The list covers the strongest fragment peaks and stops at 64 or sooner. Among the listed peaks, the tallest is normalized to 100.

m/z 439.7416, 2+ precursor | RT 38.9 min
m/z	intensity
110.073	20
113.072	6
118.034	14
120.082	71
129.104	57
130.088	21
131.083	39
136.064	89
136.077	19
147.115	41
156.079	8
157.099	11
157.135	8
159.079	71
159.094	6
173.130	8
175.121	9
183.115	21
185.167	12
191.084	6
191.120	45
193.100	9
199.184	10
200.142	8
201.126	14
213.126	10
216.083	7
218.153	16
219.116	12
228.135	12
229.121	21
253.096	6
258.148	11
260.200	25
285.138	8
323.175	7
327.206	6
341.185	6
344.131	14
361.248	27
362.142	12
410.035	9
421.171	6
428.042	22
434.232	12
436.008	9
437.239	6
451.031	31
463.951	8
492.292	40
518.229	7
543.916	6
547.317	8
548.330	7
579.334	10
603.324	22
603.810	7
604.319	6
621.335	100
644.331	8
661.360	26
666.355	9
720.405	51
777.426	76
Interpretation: TGVEMTLK
Match probability: 0.99
Modifications: none; Formula: C37H67N9O13S; Precursor mass error: +12.2 ppm; Backbone bonds with an ion: 7 of 7; Stretches of unproven order: none
Explained peaks: y1-H2O (129.104) | y1-NH3 (130.088) | a2 (131.083) | y1 (147.115) | int(GV) (157.099) | b2 (159.079) | int(VE-CO) (201.126) | int(VE) (229.121) | b3 (258.148) | y2 (260.200) | int(EMT-H2O) (344.131) | y3 (361.248) | int(EMT) (362.142) | y4 (492.292) | b5 (518.229) | y5-H2O (603.324) | y5 (621.335) | y6 (720.405) | y7 (777.426)

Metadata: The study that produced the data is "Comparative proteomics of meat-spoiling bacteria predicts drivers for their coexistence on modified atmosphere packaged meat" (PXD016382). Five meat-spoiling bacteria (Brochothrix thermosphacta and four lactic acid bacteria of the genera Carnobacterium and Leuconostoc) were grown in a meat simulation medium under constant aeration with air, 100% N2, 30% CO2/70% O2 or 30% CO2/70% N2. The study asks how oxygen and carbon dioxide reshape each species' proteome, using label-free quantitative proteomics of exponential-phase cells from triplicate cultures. Recorded for this sample: material: bacterial cells; medium: meat simulation medium; time: exponential growth phase. Digest: trypsin. The spectra come from Q Exactive HF-X, and fragmentation was by HCD.